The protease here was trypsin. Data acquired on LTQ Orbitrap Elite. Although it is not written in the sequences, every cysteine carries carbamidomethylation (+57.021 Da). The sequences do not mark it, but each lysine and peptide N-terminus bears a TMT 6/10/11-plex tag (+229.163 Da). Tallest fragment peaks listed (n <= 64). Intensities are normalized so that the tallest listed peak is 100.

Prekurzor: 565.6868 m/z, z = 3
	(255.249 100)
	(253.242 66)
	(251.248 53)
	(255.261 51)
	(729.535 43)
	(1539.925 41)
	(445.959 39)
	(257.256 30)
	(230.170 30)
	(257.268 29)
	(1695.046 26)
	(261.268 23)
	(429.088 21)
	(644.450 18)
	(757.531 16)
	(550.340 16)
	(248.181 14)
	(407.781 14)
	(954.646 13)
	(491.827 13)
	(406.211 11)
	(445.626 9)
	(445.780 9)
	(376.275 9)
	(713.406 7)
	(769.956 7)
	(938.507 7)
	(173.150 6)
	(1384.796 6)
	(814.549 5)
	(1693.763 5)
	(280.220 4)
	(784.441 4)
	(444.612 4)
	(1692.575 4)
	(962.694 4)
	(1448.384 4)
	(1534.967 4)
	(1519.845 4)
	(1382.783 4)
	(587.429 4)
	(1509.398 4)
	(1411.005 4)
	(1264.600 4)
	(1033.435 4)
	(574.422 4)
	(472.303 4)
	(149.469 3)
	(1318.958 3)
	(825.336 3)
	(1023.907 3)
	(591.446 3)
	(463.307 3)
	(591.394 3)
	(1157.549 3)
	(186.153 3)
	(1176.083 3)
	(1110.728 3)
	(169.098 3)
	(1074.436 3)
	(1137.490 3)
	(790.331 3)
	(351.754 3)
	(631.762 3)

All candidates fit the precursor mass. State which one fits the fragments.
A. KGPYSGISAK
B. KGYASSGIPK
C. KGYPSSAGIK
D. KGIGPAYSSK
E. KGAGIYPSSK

Answer: D
Matched b and y fragment ions: 3 for A, 3 for B, 3 for C, 12 for D and 5 for E.

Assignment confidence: firm
Peak identities: 230.170 (intact tag); 376.275 (y1); 407.781 (b4++); 463.307 (y2); 491.827 (b6++); 550.340 (y3); 587.429 (b1); 644.450 (b2); 713.406 (y4); 729.535 (a3); 757.531 (b3); 784.441 (y5); 814.549 (b4); 938.507 (y7); 1695.046 (prec)